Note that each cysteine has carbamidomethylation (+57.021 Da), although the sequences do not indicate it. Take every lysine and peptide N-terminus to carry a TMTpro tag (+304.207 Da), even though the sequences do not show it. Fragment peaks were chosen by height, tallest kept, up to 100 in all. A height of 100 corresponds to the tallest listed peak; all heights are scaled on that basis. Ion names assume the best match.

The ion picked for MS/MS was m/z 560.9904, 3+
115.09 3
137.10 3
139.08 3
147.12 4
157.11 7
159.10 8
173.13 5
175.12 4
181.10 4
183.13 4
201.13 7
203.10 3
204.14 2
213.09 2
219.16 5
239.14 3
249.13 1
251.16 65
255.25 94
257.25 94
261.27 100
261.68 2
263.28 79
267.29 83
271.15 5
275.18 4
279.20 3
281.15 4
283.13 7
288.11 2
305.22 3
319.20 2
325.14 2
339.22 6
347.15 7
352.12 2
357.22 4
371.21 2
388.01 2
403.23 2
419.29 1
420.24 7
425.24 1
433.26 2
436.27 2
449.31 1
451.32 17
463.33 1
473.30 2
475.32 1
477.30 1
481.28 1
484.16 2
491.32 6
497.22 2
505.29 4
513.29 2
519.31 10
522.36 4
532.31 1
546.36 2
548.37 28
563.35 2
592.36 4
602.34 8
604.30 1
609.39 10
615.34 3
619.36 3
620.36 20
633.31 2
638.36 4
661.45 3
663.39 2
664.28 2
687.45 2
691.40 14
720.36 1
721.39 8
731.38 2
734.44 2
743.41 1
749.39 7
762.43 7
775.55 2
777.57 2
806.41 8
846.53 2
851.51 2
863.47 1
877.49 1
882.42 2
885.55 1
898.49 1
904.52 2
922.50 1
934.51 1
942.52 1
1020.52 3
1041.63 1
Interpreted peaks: 548.37 = y2 | 620.36 = b3 | 451.32 = y1 | 519.31 = b2 | 806.41 = b5 | 602.34 = b3-H2O | 749.39 = b4 | 420.24 = b1 | 491.32 = a2 | 592.36 = a3 | 661.45 = y3 | 1020.52 = b7 | 731.38 = b4-H2O
Assignment: DVTEGVDIPK
Confidence: 90%
Molecular formula: C62[13C]14H127N13[15N]4O24
Monoisotopic mass: 1679.9591 Da
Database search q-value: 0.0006
Stretches of unproven order: V6-D7

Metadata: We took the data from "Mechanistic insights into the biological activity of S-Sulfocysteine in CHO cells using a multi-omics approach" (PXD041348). organism=Cricetulus griseus. Sample details: run type: fraction series; strain: CHO-K1 GS; material: cells; extract: tryptic peptides, high pH reversed-phase fraction; fraction: fraction 2. The digestion used trypsin. MS used: timsTOF Pro.